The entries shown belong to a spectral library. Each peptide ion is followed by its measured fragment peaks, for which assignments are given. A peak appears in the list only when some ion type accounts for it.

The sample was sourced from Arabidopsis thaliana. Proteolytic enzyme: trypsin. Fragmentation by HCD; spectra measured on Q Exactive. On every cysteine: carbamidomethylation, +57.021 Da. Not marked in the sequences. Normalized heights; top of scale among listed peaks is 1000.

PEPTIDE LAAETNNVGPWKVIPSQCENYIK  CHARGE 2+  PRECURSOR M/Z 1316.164
185.128 -> 36 "b2" | 260.195 -> 43 "y2" | 284.139 -> 33 "int. PW" | 341.160 -> 34 "int. GPW" | 423.259 -> 54 "y3" |
469.257 -> 62 "int. GPWK" | 537.305 -> 96 "y4" | 567.184 -> 29 "int. CENY" | 602.225 -> 60 "int. PSQCE" | 624.388 -> 30 "int. PWKVI" |
666.347 -> 53 "y5" | 697.314 -> 59 "b7-NH3" | 714.339 -> 80 "b7" | 716.266 -> 88 "int. PSQCEN" | 796.383 -> 96 "b8-NH3" |
813.401 -> 127 "b8" | 826.375 -> 91 "y6" | 853.405 -> 35 "b9-NH3" | 870.435 -> 37 "b9" | 1041.461 -> 50 "y8" |
1120.518 -> 39 "y9-H2O" | 1121.486 -> 105 "y9-NH3" | 1124.061 -> 29 "y19++" | 1124.569 -> 47 "y19++ isotope" | 1138.520 -> 1000 "y9" |
1153.580 -> 32 "b11" | 1186.570 -> 35 "b21++" | 1224.105 -> 30 "y21++" | 1251.601 -> 297 "y10" | 1281.660 -> 42 "b12" |
1307.144 -> 35 "precursor-H2O++" | 1307.658 -> 135 "precursor-NH3++" | 1350.662 -> 121 "y11" | 1362.713 -> 46 "b13-H2O" | 1363.709 -> 49 "b13-NH3" |
1380.727 -> 223 "b13" | 1476.781 -> 81 "b14-NH3" | 1478.768 -> 75 "y12" | 1493.806 -> 512 "b14" | 1761.899 -> 146 "y14" |
1818.921 -> 333 "y15" | 2094.999 -> 31 "b19"
Certainty: 0.99

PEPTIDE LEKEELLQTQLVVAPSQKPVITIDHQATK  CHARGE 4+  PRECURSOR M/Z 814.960
230.114 -> 197 "int. QT" | 243.134 -> 126 "b2" | 295.140 -> 128 "int. PSQ-H2O" | 313.150 -> 174 "int. PSQ" | 343.198 -> 115 "int. LQT" |
447.255 -> 70 "y4" | 492.274 -> 76 "b8++" | 533.794 -> 126 "b9-H2O++" | 554.980 -> 86 "y15+++" | 584.318 -> 398 "y5" |
597.821 -> 77 "b10-H2O++" | 606.828 -> 152 "b10++" | 611.849 -> 79 "y11++" | 629.317 -> 133 "b5" | 654.356 -> 83 "b11-H2O++" |
663.369 -> 126 "b11++" | 699.344 -> 171 "y6" | 742.401 -> 294 "b6" | 812.428 -> 137 "y7" | 822.953 -> 131 "y15-H2O++" |
831.961 -> 1000 "y15++" | 855.481 -> 284 "b7" | 867.478 -> 380 "y16++" | 913.467 -> 209 "y8" | 917.013 -> 350 "y17++" |
966.543 -> 497 "y18++" | 983.537 -> 184 "b8" | 1023.086 -> 208 "y19++" | 1026.555 -> 128 "y9" | 1066.601 -> 69 "b19++" |
1084.598 -> 103 "b9" | 1204.660 -> 132 "y11-H2O" | 1212.654 -> 154 "b10" | 1222.680 -> 920 "y11" | 1325.736 -> 106 "b11" |
1350.768 -> 135 "y12" | 1565.861 -> 83 "y14"
Certainty: 0.99